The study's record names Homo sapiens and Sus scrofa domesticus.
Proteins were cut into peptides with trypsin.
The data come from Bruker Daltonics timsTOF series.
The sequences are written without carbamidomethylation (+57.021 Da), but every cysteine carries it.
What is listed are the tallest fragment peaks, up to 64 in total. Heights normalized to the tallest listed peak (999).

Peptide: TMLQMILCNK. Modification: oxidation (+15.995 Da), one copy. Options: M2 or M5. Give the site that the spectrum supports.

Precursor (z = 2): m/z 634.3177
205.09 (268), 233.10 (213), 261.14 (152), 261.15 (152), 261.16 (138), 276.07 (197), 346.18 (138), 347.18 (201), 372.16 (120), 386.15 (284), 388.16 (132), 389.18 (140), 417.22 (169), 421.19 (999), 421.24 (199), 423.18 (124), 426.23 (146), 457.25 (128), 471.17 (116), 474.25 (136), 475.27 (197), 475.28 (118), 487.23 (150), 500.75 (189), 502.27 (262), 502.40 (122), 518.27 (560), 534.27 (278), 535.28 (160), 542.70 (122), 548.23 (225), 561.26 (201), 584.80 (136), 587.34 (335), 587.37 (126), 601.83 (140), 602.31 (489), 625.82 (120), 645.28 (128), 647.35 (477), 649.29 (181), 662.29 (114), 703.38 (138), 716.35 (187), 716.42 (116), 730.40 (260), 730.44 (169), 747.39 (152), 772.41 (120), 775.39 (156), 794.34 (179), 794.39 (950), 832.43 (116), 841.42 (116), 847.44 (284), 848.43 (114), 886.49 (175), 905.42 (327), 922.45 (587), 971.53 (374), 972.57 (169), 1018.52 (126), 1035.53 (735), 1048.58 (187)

With the modification on M5 there is a fit to y6 at 794.39, y7 at 922.45 and y8 at 1035.53; with it on M2 there is not. TMLQM[Oxidation]ILCNK, with M5 as the site.

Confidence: 99%
Peak labels:
233.10 → b2
261.15 → y2
346.18 → b3
389.18 → y6-NH3²⁺
421.19 → y3
474.25 → b4
502.27 → internal-LQM[Oxidation]I
518.27 → y8²⁺
534.27 → y4
602.31 → prec-CH4SO²⁺
647.35 → y5
716.35 → b6-H2O
794.39 → y6
847.44 → b7
905.42 → y7-NH3
922.45 → y7
971.53 → y8-CH4SO
1018.52 → y8-NH3
1035.53 → y8